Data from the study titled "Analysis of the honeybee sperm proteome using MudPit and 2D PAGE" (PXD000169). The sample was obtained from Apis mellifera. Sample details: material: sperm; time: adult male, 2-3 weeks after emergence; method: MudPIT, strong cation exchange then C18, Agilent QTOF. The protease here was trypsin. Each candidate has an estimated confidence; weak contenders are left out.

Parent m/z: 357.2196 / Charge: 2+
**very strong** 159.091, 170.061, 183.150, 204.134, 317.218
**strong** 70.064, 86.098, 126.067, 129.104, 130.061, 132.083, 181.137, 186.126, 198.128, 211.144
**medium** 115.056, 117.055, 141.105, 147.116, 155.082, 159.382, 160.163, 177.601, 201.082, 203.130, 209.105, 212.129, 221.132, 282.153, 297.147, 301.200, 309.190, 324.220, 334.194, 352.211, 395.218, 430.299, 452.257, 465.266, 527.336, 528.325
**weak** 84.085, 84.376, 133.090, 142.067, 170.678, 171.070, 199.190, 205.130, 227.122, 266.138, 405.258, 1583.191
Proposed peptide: KGLNPGK 95%
Modified residues: none
Elemental formula: C31H56N10O9
Calculated monoisotopic mass: 712.4232 Da
Bonds covered: 3 of 6
Cleavage: one end was not made by the enzyme
Stretches of unproven order: K1-G2, L3-P5
Fragment matches:
m/z 204.13: y2
m/z 129.10: y1-H2O
m/z 70.06: immonium P
m/z 86.10: immonium L/I
m/z 186.13: b2
m/z 198.13: b4-H2O++
m/z 528.33: y5
m/z 147.12: y1